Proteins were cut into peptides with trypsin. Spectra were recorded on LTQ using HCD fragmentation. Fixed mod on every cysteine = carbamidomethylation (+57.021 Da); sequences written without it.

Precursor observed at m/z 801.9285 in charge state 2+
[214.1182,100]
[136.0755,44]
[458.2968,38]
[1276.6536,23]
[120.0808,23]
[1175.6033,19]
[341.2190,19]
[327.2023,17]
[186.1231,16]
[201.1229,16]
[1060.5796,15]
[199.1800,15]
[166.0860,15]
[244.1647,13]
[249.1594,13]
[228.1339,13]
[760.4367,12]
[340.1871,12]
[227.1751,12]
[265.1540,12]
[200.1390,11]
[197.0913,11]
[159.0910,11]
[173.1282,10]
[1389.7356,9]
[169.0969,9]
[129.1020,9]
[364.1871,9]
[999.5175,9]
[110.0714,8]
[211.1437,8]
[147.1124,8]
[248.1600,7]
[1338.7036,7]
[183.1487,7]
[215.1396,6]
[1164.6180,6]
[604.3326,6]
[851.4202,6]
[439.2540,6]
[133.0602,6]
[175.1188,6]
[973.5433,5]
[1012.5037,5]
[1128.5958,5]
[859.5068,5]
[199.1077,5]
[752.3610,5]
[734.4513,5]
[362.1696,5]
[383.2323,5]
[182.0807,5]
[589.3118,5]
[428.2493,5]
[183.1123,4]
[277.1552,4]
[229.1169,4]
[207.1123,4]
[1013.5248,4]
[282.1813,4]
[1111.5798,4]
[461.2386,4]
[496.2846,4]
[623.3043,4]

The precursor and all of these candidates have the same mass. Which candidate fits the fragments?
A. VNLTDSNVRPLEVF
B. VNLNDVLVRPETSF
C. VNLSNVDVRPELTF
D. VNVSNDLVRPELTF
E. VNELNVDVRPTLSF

(A)
The b and y ion matches total 15 for A, 5 for B, 5 for C, 3 for D and 3 for E.

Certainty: 99%
Annotated peaks: 120.0808 immonium F, 166.0860 y1, 183.1487 int(PL-CO), 186.1231 a2, 197.0913 b2-NH3, 200.1390 int(NL-CO), 201.1229 int(EV-CO), 211.1437 int(PL), 214.1182 b2, 215.1396 int(LT), 228.1339 int(NL), 229.1169 int(EV), 265.1540 y2, 327.2023 b3, 340.1871 int(PLE), 428.2493 b4, 439.2540 int(PLEV), 496.2846 int(RPLE), 604.3326 y5, 760.4367 y6, 859.5068 y7, 973.5433 y8, 999.5175 b9, 1060.5796 y9, 1175.6033 y10, 1276.6536 y11, 1338.7036 b12, 1389.7356 y12